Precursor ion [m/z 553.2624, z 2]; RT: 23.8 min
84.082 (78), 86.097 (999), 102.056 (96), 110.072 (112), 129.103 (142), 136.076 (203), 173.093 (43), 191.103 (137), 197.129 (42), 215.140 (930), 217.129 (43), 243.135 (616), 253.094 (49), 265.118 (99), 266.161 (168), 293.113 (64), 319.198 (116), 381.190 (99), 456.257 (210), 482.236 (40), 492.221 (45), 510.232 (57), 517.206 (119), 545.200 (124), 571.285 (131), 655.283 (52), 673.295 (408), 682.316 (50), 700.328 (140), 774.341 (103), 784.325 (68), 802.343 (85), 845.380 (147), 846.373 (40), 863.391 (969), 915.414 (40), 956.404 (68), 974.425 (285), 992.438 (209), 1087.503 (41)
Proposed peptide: LEYEDHKTA (0.99)
Calculated monoisotopic mass: 1104.5088 Da
Bond coverage: 7 of 8
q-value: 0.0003
Protein match: Heterogeneous nuclear ribonucleoprotein Q (SYNCRIP, O60506)
Precursor neutral mass: 1104.510 Da
Order taken from the database: T8-A9
Annotated peaks: 86.10 immonium L/I, 863.39 y_7, 215.14 a_2, 243.14 b_2, 974.43 y_8-18, 456.26 y_4, 992.44 y_8, 136.08 immonium Y, 266.16 internal-HK, 845.38 y_7-18, 700.33 y_6, 191.10 y_2, 571.29 y_5, 545.20 internal-YEDH, 319.20 y_3, 110.07 immonium H, 265.12 internal-EY-28, 381.19 internal-DHK, 102.06 immonium E, 84.08 immonium K-17, 293.11 internal-EY, 510.23 internal-EDHK, 682.32 y_6-18, 253.09 internal-DH, 173.09 y_2-18, 482.24 internal-DHKT, 846.37 y_7-17, 915.41 b_7

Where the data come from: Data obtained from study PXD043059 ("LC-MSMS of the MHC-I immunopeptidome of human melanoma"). The sample was obtained from Homo sapiens. Conditions of this sample: extract: MHC class I immunoprecipitated peptides. No protease step here; the peptides were measured undigested. Recorded on orbitrap.